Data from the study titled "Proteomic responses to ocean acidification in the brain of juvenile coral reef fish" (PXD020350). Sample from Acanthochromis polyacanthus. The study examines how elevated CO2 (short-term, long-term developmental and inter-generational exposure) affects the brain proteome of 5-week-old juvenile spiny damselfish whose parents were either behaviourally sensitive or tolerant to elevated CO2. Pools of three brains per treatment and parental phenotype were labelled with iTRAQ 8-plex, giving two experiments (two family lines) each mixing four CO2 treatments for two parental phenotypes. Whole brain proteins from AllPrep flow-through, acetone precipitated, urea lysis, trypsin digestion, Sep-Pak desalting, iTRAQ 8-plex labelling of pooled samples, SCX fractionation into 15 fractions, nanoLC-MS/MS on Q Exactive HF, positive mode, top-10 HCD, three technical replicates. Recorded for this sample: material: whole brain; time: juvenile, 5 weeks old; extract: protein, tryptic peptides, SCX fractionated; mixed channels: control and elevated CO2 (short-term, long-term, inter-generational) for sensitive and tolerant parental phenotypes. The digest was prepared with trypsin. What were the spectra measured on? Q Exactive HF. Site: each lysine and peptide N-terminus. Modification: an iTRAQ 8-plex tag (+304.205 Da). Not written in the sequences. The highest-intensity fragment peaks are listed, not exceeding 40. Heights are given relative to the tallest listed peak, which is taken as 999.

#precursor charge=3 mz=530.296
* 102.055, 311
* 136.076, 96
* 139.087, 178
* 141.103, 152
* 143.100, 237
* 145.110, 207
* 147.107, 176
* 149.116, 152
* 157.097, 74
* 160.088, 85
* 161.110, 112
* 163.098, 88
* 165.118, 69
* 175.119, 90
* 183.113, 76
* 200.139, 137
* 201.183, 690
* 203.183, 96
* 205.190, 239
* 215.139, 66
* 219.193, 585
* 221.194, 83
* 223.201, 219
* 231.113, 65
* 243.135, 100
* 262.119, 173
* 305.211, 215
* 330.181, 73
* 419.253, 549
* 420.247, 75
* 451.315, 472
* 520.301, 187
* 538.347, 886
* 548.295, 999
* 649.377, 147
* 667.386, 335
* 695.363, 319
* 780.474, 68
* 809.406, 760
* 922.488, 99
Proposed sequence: NEFNLESK
Match probability: 0.99
Alternatives: n/a
Chemical formula: C56[13C]14H113N17[15N]2O22; Matched intensity: 58%; Bond coverage: 7 of 7; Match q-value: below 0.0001; Residues the ladder does not order: none
Fragment ions: 548.30: b2; 538.35: y2; 809.41: b4; 419.25: b1; 451.32: y1; 667.39: y3; 695.36: b3; 102.06: imm. E; 305.21: tag ion; 520.30: a2; 262.12: FN internal; 649.38: y3-H2O; 243.14: LE internal; 922.49: b5; 780.47: y4; 215.14: LE-CO internal